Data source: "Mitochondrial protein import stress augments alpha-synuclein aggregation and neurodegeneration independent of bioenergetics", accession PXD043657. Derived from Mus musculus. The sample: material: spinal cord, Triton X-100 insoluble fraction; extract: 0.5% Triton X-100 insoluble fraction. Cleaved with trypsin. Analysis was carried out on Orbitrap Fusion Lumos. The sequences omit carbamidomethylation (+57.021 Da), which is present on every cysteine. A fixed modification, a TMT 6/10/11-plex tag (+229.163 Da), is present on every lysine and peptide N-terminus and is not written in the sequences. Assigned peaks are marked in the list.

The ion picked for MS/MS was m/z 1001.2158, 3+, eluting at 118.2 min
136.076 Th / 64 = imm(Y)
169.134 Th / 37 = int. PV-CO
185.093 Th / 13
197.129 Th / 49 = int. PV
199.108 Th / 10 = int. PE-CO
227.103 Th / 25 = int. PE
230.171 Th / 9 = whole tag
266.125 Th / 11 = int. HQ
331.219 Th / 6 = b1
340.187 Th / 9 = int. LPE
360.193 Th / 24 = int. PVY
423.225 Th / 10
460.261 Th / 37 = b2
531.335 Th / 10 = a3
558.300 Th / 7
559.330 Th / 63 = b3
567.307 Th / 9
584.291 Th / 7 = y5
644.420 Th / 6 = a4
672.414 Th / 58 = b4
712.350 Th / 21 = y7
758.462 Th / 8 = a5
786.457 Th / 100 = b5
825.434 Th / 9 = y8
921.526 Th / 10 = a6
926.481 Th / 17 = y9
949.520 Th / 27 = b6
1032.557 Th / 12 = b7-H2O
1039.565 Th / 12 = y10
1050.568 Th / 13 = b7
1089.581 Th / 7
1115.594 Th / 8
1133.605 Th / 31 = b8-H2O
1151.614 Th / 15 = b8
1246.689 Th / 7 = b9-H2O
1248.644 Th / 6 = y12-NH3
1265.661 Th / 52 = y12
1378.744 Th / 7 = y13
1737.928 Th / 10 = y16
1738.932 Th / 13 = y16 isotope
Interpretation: TEVLNYTTIPVYLPEITIGAHQGSR (confidence 0.99)
Formula: C133[13C]4H218N33[15N]O41; Monoisotopic mass: 3000.6123 Da; Precursor mass error: +4.4 ppm; Intensity explained: 94%; Cleavages seen: 16 of 24; Taxon: Mus musculus; Precursor neutral mass: 3000.626 Da